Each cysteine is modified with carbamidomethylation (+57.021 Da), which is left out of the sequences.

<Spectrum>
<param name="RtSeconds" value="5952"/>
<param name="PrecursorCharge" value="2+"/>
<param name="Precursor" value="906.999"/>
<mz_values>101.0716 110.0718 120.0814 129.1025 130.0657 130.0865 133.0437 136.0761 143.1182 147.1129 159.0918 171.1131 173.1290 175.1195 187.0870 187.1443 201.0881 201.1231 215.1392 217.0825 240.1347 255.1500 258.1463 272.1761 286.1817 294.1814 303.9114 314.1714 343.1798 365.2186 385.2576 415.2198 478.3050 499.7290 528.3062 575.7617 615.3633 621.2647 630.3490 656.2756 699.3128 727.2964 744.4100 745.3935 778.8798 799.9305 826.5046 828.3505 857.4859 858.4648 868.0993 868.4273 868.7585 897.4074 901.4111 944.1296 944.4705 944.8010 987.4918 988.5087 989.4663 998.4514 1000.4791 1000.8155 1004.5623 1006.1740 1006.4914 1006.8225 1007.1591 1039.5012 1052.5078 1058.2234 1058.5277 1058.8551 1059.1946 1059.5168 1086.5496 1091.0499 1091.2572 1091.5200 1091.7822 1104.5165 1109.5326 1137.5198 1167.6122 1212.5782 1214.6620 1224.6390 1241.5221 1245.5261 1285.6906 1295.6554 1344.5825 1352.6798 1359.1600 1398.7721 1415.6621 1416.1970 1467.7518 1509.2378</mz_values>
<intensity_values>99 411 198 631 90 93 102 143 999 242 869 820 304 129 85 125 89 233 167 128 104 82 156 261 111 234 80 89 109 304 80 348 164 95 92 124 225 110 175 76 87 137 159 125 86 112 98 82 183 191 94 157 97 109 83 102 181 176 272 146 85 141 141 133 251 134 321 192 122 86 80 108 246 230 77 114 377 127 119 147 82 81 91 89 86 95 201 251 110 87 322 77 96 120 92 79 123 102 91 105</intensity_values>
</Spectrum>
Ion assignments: {"175.1195": "y1", "385.2576": "y3", "630.3490": "y5", "858.4648": "y7", "987.4918": "y8", "1086.5496": "y9", "1214.6620": "y10", "1285.6906": "y11", "1398.7721": "y12", "799.9305": "y14²⁺", "215.1392": "b2", "286.1817": "b3", "415.2198": "b4", "528.3062": "b5", "826.5046": "b8", "187.1443": "a2"}
Best match: TLAEIAKVELDNMPLR, 0.99
Modified residues: none
Elemental formula: C79H137N21O25S
Calculated monoisotopic mass: 1811.9815 Da
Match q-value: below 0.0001
Measured neutral mass: 1811.983 Da
Order taken from the database: T1-L2, L10-D11, N12-M13, P14-L15

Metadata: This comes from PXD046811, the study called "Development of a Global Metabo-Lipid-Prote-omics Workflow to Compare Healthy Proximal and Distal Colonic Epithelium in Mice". The sample material stems from Mus musculus. Sample details: genotype: wild type; health: healthy. Digestion of the proteins employed trypsin. Instrument: Q Exactive HF-X, HCD.